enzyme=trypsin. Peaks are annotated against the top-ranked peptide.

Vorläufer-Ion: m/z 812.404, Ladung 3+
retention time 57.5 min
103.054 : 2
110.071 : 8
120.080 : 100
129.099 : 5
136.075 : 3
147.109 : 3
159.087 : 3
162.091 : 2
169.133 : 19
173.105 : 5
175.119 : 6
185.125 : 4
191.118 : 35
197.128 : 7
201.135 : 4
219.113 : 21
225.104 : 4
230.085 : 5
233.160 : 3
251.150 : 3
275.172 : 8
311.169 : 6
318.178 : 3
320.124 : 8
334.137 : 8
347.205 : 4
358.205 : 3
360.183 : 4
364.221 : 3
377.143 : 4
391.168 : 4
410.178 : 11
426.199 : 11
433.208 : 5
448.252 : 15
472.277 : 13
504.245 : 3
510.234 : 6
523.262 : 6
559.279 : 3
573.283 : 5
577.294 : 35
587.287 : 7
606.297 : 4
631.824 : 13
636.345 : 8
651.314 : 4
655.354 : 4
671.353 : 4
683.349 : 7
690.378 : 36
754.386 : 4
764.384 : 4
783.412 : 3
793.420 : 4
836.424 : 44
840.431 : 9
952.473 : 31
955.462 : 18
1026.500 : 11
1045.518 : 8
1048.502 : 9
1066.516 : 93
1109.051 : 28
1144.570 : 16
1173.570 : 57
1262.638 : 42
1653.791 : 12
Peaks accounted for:
- 175.119: y1
- 347.205: y3
- 448.252: y4
- 577.294: y5
- 690.378: y6
- 952.473: y8
- 1066.516: y9
- 1262.638: y11
- 631.824: y11^2
- 1109.051: y20^2
- 1144.570: y21^2
- 219.113: b2
- 334.137: b3
- 651.314: b6
- 1045.518: b10
- 523.262: b10^2
- 1173.570: b11
- 587.287: b11^2
- 559.279: y5-18
- 1048.502: y9-18
- 1653.791: y15-18
- 191.118: a2
- 169.133: int(PV-28)
- 197.128: int(PV)
- 251.150: int(IH)
- 311.169: int(PVN)
- 320.124: int(DGF)
- 377.143: int(NDF)
- 410.178: int(HSGQ)
- 426.199: int(PVND)
- 433.208: int(DGFL)
- 110.071: H immonium
- 120.080: F immonium
Hits:
  FADGFLIHSGQPVNDFIETATR, secure, 99%
Mods: none
Formula: C110H163N29O34
Matched intensity: 76%
Bond coverage: 13 of 21
Measured neutral mass: 2434.190 Da
Residues the ladder does not order: G4-L6, I7-G10, P12-V13, D15-F16, A20-T21